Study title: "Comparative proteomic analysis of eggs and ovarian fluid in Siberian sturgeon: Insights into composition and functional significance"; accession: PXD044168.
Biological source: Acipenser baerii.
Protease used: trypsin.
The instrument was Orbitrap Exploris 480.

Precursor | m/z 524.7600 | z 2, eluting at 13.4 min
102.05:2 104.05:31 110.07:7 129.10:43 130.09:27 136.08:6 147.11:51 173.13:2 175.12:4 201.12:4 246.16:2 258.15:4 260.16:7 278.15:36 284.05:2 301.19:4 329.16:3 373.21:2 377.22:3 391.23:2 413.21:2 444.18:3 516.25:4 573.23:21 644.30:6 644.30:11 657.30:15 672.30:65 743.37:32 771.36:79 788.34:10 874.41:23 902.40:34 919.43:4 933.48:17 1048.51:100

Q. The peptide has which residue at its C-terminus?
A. Lysine, i.e. K.

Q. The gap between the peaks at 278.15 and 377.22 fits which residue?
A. The residue mass of valine (V) is 99.07, which matches the gap of 99.07.

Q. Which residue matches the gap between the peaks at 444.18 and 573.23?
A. A residue mass of 129.04, that of glutamate (E), matches the observed gap of 129.05.

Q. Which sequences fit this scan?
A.
  DGRDEVVMK, 0.99

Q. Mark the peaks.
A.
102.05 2 imm E
104.05 31 imm M
110.07 7 unknown
129.10 43 y_1-H2O
130.09 27 y_1-NH3
136.08 6 unknown
147.11 51 y_1
173.13 2 unknown
175.12 4 unknown
201.12 4 unknown
246.16 2 unknown
258.15 4 unknown
260.16 7 unknown
278.15 36 y_2
284.05 2 unknown
301.19 4 unknown
329.16 3 b_3
373.21 2 unknown
377.22 3 y_3
391.23 2 unknown
413.21 2 unknown
444.18 3 b_4
516.25 4 precursor-NH3²⁺
573.23 21 b_5
644.30 6 a_6
644.30 11 unknown
657.30 15 unknown
672.30 65 b_6
743.37 32 a_7
771.36 79 b_7
788.34 10 unknown
874.41 23 a_8
902.40 34 b_8
919.43 4 unknown
933.48 17 y_8
1048.51 100 precursor

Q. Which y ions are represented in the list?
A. y1, y2, y3 and y8.